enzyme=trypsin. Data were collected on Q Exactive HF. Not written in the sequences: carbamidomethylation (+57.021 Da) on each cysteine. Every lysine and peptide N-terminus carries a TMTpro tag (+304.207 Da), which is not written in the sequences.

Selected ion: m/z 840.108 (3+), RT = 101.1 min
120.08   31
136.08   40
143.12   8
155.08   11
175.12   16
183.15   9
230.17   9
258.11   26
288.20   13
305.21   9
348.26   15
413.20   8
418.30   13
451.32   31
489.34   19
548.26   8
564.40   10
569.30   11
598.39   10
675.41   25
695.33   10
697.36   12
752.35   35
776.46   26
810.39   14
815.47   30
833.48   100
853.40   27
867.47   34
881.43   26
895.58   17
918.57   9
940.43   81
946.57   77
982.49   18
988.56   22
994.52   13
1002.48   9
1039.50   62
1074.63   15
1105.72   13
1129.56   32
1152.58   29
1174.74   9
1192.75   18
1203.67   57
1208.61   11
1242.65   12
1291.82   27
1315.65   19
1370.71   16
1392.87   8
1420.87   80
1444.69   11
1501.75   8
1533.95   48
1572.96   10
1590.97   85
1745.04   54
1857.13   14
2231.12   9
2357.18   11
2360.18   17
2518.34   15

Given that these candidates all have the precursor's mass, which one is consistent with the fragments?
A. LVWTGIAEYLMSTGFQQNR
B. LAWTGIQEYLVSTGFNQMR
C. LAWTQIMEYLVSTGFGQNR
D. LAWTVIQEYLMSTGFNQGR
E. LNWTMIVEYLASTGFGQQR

B

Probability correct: 99%
Identified fragments: 833.48 [b5], 940.43 [y8], 946.57 [b6], 1039.50 [y9], 1203.67 [b8], 136.08 [Imm-Y], 752.35 [y6], 120.08 [Imm-F], 815.47 [b5-H2O], 1152.58 [y10], 853.40 [y7], 258.11 [int(QE)], 776.46 [b4], 675.41 [b3], 489.34 [b2], 1315.65 [y11], 175.12 [y1], 1074.63 [b7], 418.30 [b1], 1444.69 [y12], 695.33 [y5], 305.21 [intact tag], 918.57 [a6], 548.26 [y4]